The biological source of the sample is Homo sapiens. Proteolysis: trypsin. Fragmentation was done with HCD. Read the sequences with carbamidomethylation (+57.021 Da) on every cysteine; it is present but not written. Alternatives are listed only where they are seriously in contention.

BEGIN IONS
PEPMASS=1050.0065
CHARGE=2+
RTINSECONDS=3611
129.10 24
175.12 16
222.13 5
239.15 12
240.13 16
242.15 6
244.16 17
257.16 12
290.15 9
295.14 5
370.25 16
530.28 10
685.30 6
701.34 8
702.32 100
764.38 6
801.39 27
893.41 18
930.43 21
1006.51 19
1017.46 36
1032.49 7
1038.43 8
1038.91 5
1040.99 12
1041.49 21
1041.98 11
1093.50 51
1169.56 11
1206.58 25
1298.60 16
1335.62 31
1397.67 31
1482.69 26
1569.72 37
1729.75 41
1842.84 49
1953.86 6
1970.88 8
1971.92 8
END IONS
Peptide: KQLCSFEIYEVPWEDR (0.70); KQLCSFQ[+0.9840]IYEVPWEDR (0.20)
The evidence is split between these peptides.
Precursor neutral mass: 2097.998 Da
Annotation, assuming the first: 175.12 (y1+) | 239.15 (b2-H2O+) | 240.13 (b2-NH3+) | 242.15 (QL internal) | 257.16 (b2+) | 290.15 (y2+) | 370.25 (b3+) | 530.28 (b4+) | 685.30 (y5-NH3+) | 702.32 (y5+) | 764.38 (b6+) | 801.39 (y6+) | 893.41 (b7+) | 930.43 (y7+) | 1006.51 (b8+) | 1040.99 (precursor-H2O++) | 1041.49 (precursor-NH3++) | 1093.50 (y8+) | 1169.56 (b9+) | 1206.58 (y9+) | 1298.60 (b10+) | 1335.62 (y10+) | 1397.67 (b11+) | 1482.69 (y11+) | 1569.72 (y12+) | 1729.75 (y13+) | 1842.84 (y14+) | 1953.86 (y15-NH3+) | 1970.88 (y15+)